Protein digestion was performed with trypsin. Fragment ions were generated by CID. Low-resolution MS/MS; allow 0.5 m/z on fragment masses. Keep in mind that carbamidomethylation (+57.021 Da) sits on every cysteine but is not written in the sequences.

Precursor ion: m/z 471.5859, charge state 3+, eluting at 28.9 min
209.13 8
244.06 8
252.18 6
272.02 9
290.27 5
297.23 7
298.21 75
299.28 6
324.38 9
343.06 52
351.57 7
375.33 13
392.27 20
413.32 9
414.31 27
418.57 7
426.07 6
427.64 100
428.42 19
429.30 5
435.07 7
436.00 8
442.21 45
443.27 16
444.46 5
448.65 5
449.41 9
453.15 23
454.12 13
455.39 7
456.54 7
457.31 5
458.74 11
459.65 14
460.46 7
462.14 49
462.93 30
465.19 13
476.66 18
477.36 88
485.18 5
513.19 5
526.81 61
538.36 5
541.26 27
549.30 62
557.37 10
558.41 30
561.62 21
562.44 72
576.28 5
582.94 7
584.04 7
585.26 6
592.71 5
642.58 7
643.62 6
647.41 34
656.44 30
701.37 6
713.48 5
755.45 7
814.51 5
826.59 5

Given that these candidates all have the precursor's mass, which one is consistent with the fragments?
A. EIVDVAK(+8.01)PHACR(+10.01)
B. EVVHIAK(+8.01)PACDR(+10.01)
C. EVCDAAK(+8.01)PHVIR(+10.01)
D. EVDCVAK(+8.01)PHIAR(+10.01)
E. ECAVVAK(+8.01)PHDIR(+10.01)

E - ECAVVAK(+8.01)PHDIR(+10.01). Matched b and y ion counts: 3 for A, 8 for B, 6 for C, 4 for D and 13 for E.

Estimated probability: 99%
Fragment ions: 272.02: b2-H2O, 290.27: b2, 298.21: y2, 324.38: y5^2, 343.06: b3-H2O, 392.27: y6^2, 413.32: y3, 427.64: y7^2, 442.21: b4-H2O, 443.27: b4-H2O M+1, 477.36: y8^2, 526.81: y9^2, 541.26: b5-H2O, 549.30: b10-H2O^2, 558.41: b10^2, 562.44: y10^2, 642.58: y11^2, 647.41: y5